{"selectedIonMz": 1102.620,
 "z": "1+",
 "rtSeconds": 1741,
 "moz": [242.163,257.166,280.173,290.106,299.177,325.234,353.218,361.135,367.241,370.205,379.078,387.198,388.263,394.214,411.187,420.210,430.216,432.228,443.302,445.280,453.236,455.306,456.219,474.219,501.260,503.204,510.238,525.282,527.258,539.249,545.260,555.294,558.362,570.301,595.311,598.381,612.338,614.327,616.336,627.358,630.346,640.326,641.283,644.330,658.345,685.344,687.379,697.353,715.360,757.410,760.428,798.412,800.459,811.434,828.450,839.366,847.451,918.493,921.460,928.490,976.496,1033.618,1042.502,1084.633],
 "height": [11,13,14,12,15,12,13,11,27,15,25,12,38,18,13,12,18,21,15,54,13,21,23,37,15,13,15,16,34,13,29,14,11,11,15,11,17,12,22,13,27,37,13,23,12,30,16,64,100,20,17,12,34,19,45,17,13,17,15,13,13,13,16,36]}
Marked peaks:
- y3 +LQK, 388.26
- y4 +G, 445.28
- y5 +I, 558.36
- y7 +DS, 760.43
- y8 +S, 847.45
- y9 +A, 918.49
- b6, 545.26
- b7 +I, 658.35
- b8 +G, 715.36
- b9 +L, 828.45
- y2-H2O, 257.17
- b6-H2O, 527.26
- b7-H2O, 640.33
- b8-H2O, 697.35
- a7, 630.35
- a8, 687.38
- a9, 800.46
- GLQ internal, 299.18
- ASDS internal, 361.14
Leading candidate: ALASDSIGLQK, firm
PTMs: none
Elemental formula: C47H83N13O17
Share of listed intensity explained: 44%
From protein: Myocardial zonula adherens protein (MYZAP, P0CAP1)
Residues: 166-176
Species: Homo sapiens

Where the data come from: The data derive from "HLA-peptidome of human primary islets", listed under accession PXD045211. Sample: Homo sapiens. The sample: material: pancreatic islets; clinical group: non-diabetic donor; treatment: none (untreated); extract: HLA class I-bound peptides (W6/32 immunoprecipitation). These are peptides measured without any protease digest. The data come from timsTOF SCP.